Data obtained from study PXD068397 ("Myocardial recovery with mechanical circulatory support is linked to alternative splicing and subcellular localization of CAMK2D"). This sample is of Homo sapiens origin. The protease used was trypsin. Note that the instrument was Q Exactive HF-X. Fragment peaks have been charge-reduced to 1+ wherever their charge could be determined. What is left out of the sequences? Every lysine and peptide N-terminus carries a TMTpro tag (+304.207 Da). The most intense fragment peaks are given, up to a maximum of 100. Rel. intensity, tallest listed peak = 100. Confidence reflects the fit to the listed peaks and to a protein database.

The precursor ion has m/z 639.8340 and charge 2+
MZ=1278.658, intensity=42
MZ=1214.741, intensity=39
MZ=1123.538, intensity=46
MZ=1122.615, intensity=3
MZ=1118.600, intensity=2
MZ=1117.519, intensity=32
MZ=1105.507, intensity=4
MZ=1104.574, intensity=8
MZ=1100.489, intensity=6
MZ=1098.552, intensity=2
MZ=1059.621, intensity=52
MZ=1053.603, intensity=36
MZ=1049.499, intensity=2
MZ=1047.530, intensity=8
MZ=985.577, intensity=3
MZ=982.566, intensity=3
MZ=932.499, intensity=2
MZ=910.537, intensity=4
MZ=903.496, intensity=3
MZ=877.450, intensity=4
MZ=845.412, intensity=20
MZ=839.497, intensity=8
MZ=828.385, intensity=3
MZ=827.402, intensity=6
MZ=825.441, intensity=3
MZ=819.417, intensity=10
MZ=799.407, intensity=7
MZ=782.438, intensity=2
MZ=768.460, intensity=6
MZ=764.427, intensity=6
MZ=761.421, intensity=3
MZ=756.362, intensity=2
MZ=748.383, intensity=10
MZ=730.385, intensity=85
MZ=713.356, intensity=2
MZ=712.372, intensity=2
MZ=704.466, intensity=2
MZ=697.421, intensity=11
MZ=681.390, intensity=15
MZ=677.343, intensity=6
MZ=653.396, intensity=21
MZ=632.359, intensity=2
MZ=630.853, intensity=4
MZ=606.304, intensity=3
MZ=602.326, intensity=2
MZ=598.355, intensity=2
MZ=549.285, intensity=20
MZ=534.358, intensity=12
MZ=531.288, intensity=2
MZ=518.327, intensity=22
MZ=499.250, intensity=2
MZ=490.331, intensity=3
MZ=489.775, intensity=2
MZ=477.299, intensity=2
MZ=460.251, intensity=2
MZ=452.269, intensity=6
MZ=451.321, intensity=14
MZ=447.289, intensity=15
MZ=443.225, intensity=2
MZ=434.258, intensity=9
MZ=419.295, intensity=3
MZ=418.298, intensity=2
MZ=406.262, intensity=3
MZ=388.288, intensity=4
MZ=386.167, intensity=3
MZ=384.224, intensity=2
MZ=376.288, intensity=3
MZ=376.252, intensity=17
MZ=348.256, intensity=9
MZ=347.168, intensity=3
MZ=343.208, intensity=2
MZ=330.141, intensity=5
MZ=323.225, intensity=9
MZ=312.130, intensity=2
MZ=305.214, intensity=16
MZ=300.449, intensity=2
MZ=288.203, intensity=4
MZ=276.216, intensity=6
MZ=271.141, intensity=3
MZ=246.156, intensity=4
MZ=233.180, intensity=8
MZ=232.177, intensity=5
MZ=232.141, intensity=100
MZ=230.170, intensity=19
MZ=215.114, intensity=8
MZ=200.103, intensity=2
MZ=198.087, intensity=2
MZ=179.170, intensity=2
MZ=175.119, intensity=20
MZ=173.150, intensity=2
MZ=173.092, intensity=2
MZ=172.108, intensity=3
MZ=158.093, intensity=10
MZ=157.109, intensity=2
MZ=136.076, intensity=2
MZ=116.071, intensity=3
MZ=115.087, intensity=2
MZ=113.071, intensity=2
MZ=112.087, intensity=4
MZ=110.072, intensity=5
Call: EN(+0.98)GAAALDGR - near certain, 99%
Modifications: deamidation on N2 | Elemental formula: C46[13C]7H88N14[15N]2O20 | Monoisotopic mass: 1277.6536 Da | Matched intensity: 43% | From protein: Synaptojanin-2-binding protein (SYNJ2BP, P57105) | Stretches of unproven order: none
Interpreted peaks:
112.087 imm. R-NH3
157.109 y1-H2O
158.093 y1-NH3
175.119 y1
200.103 internal GAA
215.114 y2-NH3
232.141 y2
271.141 internal GAAA
305.214 cleaved tag
330.141 y3-NH3
347.168 y3
406.262 a1
434.258 b1
443.225 y4-NH3
460.251 y4
531.288 y5
549.285 b2
602.326 y6
606.304 b3
677.343 b4
712.372 y8-H2O
713.356 y8-NH3
730.385 y8
748.383 b5
819.417 b6
827.402 y9-H2O
828.385 y9-NH3
845.412 y9
932.499 b7
1047.530 b8
1278.658 precursor